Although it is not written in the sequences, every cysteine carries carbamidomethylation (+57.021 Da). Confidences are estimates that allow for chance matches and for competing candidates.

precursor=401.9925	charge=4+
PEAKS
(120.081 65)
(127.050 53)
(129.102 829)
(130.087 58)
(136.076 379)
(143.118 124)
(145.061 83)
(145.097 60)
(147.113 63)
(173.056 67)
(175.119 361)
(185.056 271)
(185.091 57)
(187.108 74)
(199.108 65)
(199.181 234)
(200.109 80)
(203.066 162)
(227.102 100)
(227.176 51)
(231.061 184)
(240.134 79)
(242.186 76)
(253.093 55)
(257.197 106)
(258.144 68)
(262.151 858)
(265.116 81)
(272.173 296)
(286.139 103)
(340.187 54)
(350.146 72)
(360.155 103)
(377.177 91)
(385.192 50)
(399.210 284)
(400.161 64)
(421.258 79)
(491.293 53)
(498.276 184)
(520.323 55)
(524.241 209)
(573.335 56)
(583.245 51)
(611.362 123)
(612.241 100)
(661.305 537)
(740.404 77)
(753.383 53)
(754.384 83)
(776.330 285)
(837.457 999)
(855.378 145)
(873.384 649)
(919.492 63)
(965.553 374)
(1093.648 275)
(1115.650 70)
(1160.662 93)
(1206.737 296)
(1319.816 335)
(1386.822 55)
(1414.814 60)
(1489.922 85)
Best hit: DGLIIKKPEIVHSR (almost certain, 99%)
Mods: none
Monoisotopic mass: 1603.9410 Da
Precursor mass error: -0.1 ppm
Explained intensity: 47%
Cleavages seen: 12 of 13
Species: Nematostella vectensis
Precursor neutral mass: 1603.941 Da
Stretches of unproven order: none
Peaks accounted for: 145.061 = a2+, 173.056 = b2+, 175.119 = y1+, 199.108 = int PE-CO, 199.181 = int LI-CO, 200.109 = y3++, 227.102 = int PE, 227.176 = int LI, 242.186 = int IK, 257.197 = int KK, 258.144 = a3+, 262.151 = y2+, 286.139 = b3+, 340.187 = int PEI, 399.210 = y3+, 498.276 = y4+, 611.362 = y5+, 740.404 = y6+, 837.457 = y7+, 965.553 = y8+, 1093.648 = y9+, 1206.737 = b11+, 1319.816 = y11+, 1489.922 = y13+

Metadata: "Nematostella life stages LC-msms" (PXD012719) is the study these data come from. Origin (species): Nematostella vectensis. The study compares proteomes, especially toxin abundances, across life stages of the sea anemone Nematostella vectensis. Unfertilized eggs (4 replicates) were re-run separately from other stages to avoid carry-over of abundant adult toxins, and one adult female sample was re-run for comparability with the earlier dataset. Protein digestion was performed with trypsin. What were the spectra measured on? Q Exactive. Fragment m/z values are singly charged equivalents where a charge could be assigned, and as recorded otherwise.